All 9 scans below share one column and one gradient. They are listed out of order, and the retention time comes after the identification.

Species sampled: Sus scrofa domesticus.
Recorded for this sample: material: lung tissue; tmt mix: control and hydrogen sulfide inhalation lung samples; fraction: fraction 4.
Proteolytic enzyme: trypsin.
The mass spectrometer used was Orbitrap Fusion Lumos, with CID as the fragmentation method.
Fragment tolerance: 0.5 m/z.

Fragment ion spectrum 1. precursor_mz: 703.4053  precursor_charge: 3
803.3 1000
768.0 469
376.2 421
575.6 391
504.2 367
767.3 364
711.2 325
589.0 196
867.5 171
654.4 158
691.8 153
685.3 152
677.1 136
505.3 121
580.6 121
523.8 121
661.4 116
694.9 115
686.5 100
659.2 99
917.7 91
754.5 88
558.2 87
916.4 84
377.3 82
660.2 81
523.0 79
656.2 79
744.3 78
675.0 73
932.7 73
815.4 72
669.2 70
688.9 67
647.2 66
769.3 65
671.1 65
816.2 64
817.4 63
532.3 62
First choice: [+229.1629]-TSQVVATFLDELAQK[+229.1629]
Assignment confidence: 99%
Assignments: b(13)^2 = 803.3 | y(1) = 376.2 | y(3) = 575.6 | y(2) = 504.2 | b(12)^2 = 767.3 | b(11)^2 = 711.2 | b(9)^2 = 589.0 | y(2) isotope = 505.3 | y(3)-NH3 = 558.2 | b(7) = 916.4 | y(1) isotope = 377.3 | b(5) = 744.3 | b(6) = 815.4 | y(9)^2 = 647.2 | b(8)^2 = 532.3
RT (min): 97.2

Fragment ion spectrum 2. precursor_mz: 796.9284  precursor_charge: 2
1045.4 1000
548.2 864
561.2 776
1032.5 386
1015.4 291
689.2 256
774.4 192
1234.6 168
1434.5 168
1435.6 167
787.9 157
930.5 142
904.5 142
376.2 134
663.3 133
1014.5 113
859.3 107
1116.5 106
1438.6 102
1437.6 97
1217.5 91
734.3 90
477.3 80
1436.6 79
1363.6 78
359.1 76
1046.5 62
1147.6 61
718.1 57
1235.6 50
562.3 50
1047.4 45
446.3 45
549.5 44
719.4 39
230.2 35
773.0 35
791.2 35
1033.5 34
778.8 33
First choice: [+229.1629]-ESDQLGADATK[+229.1629]
Assignment confidence: 99%
Assignments: b(8) = 1045.4 | y(3) = 548.2 | b(3) = 561.2 | y(8) = 1032.5 | y(8)-NH3 = 1015.4 | b(4) = 689.2 | y(6)-NH3 or a(5) = 774.4 | y(10) = 1234.6 | prec-H2O^2 = 787.9 | b(7) = 930.5 | y(7) = 904.5 | y(1) = 376.2 | y(4) = 663.3 | y(8)-H2O = 1014.5 | b(6) = 859.3 | b(9) = 1116.5 | b(10) = 1217.5 | y(5) = 734.3 | y(2) = 477.3 | b(1) = 359.1 | b(8) isotope = 1046.5 | y(9) = 1147.6 | y(10) isotope = 1235.6 | b(3) isotope = 562.3 | b(2) = 446.3 | y(8) isotope = 1033.5
RT (min): 32.8

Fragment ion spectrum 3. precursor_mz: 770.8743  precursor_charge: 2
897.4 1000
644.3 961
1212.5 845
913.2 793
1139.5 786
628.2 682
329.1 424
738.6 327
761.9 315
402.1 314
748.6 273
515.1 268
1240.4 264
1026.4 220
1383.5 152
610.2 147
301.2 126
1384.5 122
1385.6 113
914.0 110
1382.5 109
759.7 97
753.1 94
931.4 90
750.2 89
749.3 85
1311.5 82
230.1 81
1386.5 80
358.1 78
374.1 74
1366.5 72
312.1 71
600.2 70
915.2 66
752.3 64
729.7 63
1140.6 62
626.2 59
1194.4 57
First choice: [+229.1629]-ATPEPGDEGEPGR
Assignment confidence: 99%
Assignments: b(7) = 897.4 | y(6) = 644.3 | b(10) = 1212.5 | y(9) = 913.2 | y(11) = 1139.5 | b(4) = 628.2 | y(3) = 329.1 | prec-H2O^2 = 761.9 | b(2) = 402.1 | y(5) = 515.1 | y(12) = 1240.4 | b(8) = 1026.4 | b(4)-H2O = 610.2 | b(1) = 301.2 | a(2) = 374.1 | b(12) = 1366.5 | y(3)-NH3 = 312.1 | a(4) = 600.2 | y(11) isotope = 1140.6 | y(6)-H2O = 626.2 | b(10)-H2O = 1194.4
RT (min): 23.9

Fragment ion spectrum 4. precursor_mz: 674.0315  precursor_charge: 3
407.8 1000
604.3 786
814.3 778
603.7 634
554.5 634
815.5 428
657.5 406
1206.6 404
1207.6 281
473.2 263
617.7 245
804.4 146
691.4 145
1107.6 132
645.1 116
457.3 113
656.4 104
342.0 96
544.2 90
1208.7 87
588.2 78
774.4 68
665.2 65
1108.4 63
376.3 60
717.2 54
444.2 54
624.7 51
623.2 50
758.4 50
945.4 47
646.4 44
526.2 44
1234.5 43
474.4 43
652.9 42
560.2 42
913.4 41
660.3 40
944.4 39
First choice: [+229.1629]-VLC[+57.0215]GGDLYVPEDPK[+229.1629]
Assignment confidence: 99%
Assignments: y(5)^2 = 407.8 | y(5) = 814.3 | b(9)^2 = 603.7 | b(8)^2 = 554.5 | y(5) isotope = 815.5 | b(9) = 1206.6 | b(9) isotope = 1207.6 | y(2) = 473.2 | b(8) = 1107.6 | y(6)^2 = 457.3 | y(3) = 588.2 | b(12)^2 = 774.4 | b(8) isotope = 1108.4 | y(1) = 376.3 | y(2) isotope = 474.4 | y(6) = 913.4 | b(7) = 944.4
RT (min): 64.0

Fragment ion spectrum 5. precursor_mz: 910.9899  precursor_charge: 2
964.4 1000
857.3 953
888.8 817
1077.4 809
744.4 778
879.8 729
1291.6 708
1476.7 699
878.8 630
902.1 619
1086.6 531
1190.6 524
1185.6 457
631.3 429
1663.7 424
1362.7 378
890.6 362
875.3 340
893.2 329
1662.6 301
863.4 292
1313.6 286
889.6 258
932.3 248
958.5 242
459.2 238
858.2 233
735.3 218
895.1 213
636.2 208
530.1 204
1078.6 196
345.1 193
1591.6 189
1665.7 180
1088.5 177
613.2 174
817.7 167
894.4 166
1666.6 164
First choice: [+229.1629]-DNATLLTQVQTTMR
Assignment confidence: 99%
Assignments: y(8) = 964.4 | b(6) = 857.3 | y(9) = 1077.4 | b(5) = 744.4 | y(11) = 1291.6 | y(13) = 1476.7 | prec-H2O^2 = 902.1 | b(8) = 1086.6 | y(10) = 1190.6 | b(9) = 1185.6 | b(4) = 631.3 | y(12) = 1362.7 | y(7) = 863.4 | b(10) = 1313.6 | b(7) = 958.5 | b(2) = 459.2 | b(6) isotope = 858.2 | y(6) = 735.3 | y(5) = 636.2 | b(3) = 530.1 | y(9) isotope = 1078.6 | b(1) = 345.1 | b(4)-H2O = 613.2
RT (min): 58.9

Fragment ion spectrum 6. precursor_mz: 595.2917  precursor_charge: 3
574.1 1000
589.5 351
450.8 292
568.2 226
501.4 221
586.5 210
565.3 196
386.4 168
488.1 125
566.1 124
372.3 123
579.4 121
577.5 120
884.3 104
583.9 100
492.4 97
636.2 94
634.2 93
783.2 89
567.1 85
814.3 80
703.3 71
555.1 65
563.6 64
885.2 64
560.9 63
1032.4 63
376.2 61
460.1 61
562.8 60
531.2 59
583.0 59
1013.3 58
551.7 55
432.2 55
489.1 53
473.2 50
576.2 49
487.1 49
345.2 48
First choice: [+229.1629]-LQYHETFAEM[+15.9949]NR
Assignment confidence: 99%
Assignments: prec-H2O^3 = 589.5 | b(5)^2 = 450.8 | b(6)^2 = 501.4 | b(4)^2 = 386.4 | y(7) = 884.3 | y(5) = 636.2 | b(3) = 634.2 | y(6) = 783.2 | y(7) isotope = 885.2 | y(8) = 1013.3 | y(9)^2 = 576.2
RT (min): 35.1

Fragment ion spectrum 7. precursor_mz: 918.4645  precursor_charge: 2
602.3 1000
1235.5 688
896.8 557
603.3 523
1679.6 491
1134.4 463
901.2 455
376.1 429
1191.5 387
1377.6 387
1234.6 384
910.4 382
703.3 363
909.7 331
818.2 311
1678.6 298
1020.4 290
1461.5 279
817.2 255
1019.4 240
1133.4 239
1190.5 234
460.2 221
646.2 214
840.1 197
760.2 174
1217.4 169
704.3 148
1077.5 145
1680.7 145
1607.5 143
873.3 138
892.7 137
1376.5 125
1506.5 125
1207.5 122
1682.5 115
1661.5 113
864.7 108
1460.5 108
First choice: [+229.1629]-TEGENC[+57.0215]VNTPEK[+229.1629]
Assignment confidence: 99%
Assignments: y(3) = 602.3 | y(3) isotope = 603.3 | y(1) = 376.1 | b(9) = 1234.6 | prec-NH3^2 = 910.4 | y(4) = 703.3 | prec-H2O^2 = 909.7 | y(5) = 817.2 | b(7) = 1019.4 | b(8) = 1133.4 | y(8) = 1190.5 | b(2) = 460.2 | b(4) = 646.2 | b(5) = 760.2 | b(9)-NH3 = 1217.4 | y(4) isotope = 704.3 | y(10) = 1376.5 | b(11) = 1460.5
RT (min): 30.1

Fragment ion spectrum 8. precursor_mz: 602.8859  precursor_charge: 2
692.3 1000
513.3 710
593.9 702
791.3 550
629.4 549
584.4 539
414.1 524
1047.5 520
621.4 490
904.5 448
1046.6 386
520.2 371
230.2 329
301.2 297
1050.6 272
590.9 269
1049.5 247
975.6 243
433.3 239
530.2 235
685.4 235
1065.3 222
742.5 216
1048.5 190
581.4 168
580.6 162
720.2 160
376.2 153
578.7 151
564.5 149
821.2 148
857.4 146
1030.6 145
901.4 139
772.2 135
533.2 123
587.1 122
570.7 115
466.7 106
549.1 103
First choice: [+229.1629]-ALVATSGK[+229.1629]
Assignment confidence: 99%
Assignments: y(5) = 692.3 | b(3) = 513.3 | prec-H2O^2 = 593.9 | y(6) = 791.3 | b(4) = 584.4 | b(2) = 414.1 | y(4) = 621.4 | y(7) = 904.5 | y(3) = 520.2 | b(1) = 301.2 | y(2) = 433.3 | b(5) = 685.4 | y(1) = 376.2
RT (min): 34.4

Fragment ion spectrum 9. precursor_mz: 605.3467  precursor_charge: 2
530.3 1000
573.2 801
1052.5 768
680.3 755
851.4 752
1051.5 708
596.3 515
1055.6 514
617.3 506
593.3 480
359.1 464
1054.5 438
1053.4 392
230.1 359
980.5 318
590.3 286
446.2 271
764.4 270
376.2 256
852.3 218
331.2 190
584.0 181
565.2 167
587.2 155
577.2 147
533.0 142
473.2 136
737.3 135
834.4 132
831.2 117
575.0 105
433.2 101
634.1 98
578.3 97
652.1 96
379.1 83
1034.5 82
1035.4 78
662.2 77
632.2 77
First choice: [+229.1629]-ESFSPGK[+229.1629]
Assignment confidence: 99%
Assignments: y(3) = 530.3 | b(4) = 680.3 | y(6) = 851.4 | prec-H2O^2 = 596.3 | y(4) = 617.3 | b(3) = 593.3 | b(1) = 359.1 | b(2) = 446.2 | y(5) = 764.4 | y(1) = 376.2 | y(6) isotope = 852.3 | a(1) = 331.2 | a(3) = 565.2 | b(6) = 834.4 | y(2) = 433.2 | b(4)-H2O = 662.2
RT (min): 33.7